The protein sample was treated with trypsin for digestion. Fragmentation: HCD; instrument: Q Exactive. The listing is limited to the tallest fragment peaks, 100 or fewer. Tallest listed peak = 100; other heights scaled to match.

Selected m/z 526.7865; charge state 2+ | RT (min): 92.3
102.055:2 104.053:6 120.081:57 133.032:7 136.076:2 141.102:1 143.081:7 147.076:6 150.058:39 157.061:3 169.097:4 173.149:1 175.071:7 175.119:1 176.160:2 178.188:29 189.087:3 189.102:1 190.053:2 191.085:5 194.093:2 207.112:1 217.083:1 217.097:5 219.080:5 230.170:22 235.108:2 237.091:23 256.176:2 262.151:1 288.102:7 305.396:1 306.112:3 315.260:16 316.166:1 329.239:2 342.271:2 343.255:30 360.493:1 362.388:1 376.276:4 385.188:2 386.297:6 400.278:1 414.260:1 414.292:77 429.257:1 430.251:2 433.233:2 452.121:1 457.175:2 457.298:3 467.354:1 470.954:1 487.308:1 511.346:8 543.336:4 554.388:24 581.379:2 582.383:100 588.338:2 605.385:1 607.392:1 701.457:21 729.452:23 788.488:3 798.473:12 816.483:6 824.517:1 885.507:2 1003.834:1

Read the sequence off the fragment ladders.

The neutral mass calculated from the precursor m/z 526.7865 and charge 2+ is 1051.558 Da.

The b-ion series, read from the N-terminus, with a start of 1.007 (one proton):
b1 343.255: +342.248 = L/I with the terminal +229.16
b2 414.292: +71.037 = A
b3 511.346: +97.054 = P
b4 582.383: +71.037 = A
b5 729.452: +147.069 = F
b6 816.483: +87.031 = S
Between the last b ion and the whole peptide (MH+ - H2O): 218.07 = possibly A + M(+15.99), or M + S (order not shown)

That gives [TMT6plex]-LAPAFS[218.07]; these steps do not settle the rest. Read L as L or I.

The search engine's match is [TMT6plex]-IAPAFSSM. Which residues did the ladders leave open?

The gap of 218.07 is SM, calculated 218.073.
Peptide mass: 1051.558 Da (calculated).

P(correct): 99%
Labelled peaks: 150.058 [y_1] | 237.091 [y_2] | 343.255 [b_1] | 414.292 [b_2] | 511.346 [b_3] | 582.383 [b_4] | 729.452 [b_5] | 816.483 [b_6] | 219.080 [y_2-H2O] | 306.112 [y_3-H2O] | 798.473 [b_6-H2O] | 885.507 [b_7-H2O] | 315.260 [a_1] | 386.297 [a_2] | 554.388 [a_4] | 701.457 [a_5] | 788.488 [a_6] | 141.102 [int(AP-CO)] | 147.076 [int(SS-CO)] | 157.061 [int(SS-H2O)] | 169.097 [int(AP)] | 175.071 [int(SS)] | 207.112 [int(FS-CO)] | 217.097 [int(FS-H2O)] | 235.108 [int(FS)] | 316.166 [int(PAF)] | 104.053 [immonium M] | 120.081 [immonium F] | 230.170 [intact tag]